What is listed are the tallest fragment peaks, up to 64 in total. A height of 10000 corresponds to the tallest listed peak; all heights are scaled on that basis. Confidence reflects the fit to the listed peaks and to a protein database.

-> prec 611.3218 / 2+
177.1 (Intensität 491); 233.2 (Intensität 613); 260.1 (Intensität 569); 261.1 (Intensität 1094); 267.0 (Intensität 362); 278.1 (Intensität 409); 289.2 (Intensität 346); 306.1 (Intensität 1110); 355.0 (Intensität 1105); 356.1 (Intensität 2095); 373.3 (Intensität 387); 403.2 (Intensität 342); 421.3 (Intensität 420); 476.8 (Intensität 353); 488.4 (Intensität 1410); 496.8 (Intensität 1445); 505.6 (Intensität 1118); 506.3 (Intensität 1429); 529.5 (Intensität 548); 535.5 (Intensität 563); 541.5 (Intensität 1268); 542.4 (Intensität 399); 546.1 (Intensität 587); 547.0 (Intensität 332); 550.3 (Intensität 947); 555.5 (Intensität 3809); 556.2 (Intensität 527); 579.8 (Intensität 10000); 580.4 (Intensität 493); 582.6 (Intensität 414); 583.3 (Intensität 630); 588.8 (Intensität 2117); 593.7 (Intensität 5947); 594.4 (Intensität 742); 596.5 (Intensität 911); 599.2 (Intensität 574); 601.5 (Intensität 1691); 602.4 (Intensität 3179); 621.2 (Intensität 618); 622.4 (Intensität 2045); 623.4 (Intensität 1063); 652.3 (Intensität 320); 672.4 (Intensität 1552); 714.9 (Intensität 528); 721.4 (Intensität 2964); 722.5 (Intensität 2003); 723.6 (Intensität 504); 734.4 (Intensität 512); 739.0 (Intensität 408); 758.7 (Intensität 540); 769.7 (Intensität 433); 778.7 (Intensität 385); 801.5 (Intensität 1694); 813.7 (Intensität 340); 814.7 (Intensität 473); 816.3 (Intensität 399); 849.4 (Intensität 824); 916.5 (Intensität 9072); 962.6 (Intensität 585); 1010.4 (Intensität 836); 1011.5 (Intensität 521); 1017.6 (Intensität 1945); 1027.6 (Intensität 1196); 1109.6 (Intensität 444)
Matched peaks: 916.5 y(8) | 602.4 parent-H2O++ | 1017.6 y(9) | 801.5 y(7) | 601.5 y(5) | 672.4 y(6) | 488.4 y(4) | 306.1 b(2) | 550.3 b(4) | 849.4 b(7) | 583.3 y(5)-H2O | 621.2 b(5) | 962.6 b(8) | 260.1 y(2) | 734.4 b(6) | 177.1 a(1) | 421.3 b(3) | 278.1 a(2) | 373.3 y(3) | 289.2 b(2)-NH3 | 403.2 b(3)-H2O
Candidates, best first:
#1 (cam)-FTDEALDILK: 85%
#2 anything else: 15%
Explained intensity: 35%
Species: Staphylococcus aureus
Neutral mass: 1220.629 Da

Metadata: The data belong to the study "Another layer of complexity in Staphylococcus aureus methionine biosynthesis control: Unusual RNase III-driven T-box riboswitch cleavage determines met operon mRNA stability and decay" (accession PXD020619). Sample origin: Staphylococcus aureus subsp. aureus str. Newman. Sample details: strain: Newman; material: cells; medium: chemically defined medium without methionine; treatment: methionine addition after methionine deprivation; dose: 10 mM methionine; time: 240 min after methionine addition; method: Orbitrap Elite, label-free. The protein sample was treated with trypsin for digestion. The fragments were produced by CID. Fragments were measured at unit resolution, so match them within 0.5 m/z.